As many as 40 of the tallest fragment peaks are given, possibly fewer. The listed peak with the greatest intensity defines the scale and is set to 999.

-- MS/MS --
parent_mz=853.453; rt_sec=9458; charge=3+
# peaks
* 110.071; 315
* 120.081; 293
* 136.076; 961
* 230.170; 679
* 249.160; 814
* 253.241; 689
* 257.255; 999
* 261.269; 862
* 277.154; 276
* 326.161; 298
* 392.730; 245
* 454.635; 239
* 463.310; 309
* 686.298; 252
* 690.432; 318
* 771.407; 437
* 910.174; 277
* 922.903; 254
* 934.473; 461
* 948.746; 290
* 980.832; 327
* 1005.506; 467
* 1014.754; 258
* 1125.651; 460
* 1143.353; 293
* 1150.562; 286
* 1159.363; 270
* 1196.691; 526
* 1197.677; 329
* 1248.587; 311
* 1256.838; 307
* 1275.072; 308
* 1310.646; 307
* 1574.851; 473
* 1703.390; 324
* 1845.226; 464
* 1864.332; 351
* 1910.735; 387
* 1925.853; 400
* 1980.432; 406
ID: YIEIFK(+229.16)SSLNEAYGQINPSR
Probability: 90%
Formula: C113[13C]4H181N28[15N]O35
Theoretical neutral mass: 2557.3379 Da
Explained intensity: 30%
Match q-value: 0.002
Source protein: Heterogeneous nuclear ribonucleoprotein F/H (MGAL_10B079349, A0A8B6DV60)
Residues: 192-211
Peak labels:
imm Y 136.076
a2 249.160
intact tag 230.170
y9 1005.506
y8 934.473
y7 771.407
b8 1197.677
y11 1248.587
imm F 120.081
b2 277.154

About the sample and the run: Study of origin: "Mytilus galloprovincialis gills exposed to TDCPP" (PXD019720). Taxon: Mytilus galloprovincialis. Recorded for this sample: run type: fraction series; material: gills; mixed conditions: control, solvent control (acetone) and TDCPP 10 µg/L at 7 and 28 days; extract: high pH reversed-phase peptide fraction; fraction: fraction 8. Proteins were proteolysed with trypsin. Recorded on LTQ Orbitrap Elite.